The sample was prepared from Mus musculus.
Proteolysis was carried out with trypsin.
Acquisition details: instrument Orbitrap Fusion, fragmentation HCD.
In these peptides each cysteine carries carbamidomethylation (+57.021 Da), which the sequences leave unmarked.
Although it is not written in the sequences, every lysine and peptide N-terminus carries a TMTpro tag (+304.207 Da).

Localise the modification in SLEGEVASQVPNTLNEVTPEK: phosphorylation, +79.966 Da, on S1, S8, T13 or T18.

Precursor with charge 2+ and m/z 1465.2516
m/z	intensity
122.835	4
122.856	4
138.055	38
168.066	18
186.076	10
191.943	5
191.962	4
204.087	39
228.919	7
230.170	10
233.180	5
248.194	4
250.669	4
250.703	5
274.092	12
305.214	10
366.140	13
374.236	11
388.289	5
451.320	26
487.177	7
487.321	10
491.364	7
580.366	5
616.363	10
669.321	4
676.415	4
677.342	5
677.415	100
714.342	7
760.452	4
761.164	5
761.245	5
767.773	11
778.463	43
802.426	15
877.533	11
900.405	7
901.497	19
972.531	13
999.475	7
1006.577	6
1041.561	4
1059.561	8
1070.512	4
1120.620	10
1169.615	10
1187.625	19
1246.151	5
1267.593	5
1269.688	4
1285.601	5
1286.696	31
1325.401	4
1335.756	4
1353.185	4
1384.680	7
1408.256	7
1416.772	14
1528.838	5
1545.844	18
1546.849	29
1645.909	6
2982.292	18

Placement on S1 fits b3 at 714.342, b5 at 900.405 and b6 at 999.475; placement on S8 does not. Supporting ion data: b6 at 999.475, b10 at 1384.680 and y11 at 1545.844. Fit: S1, not T13. The modification must be on S1, not on T18, to fit y4 at 778.463, y5 at 877.533 and y11 at 1545.844. The modification resides on S1; written in full, S[+79.9663]LEGEVASQVPNTLNEVTPEK.

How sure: high
Explained peaks:
ion	m/z
y1	451.320
y2	580.366
y3	677.415
y4	778.463
y5	877.533
y6	1006.577
y7	1120.620
y11	1545.844
b3	714.342
b5	900.405
b6	999.475
b7	1070.512
b9	1285.601
b10	1384.680
y4-H2O	760.452
b2-H3PO4	487.321
b3-H3PO4	616.363
b5-H3PO4	802.426
b6-H3PO4	901.497
b7-H3PO4	972.531
b8-H3PO4	1059.561
b9-H3PO4	1187.625
b9-H2O	1267.593
b10-H3PO4	1286.696
int. PNTLNE	669.321
cleaved tag	305.214
y11+i	1546.849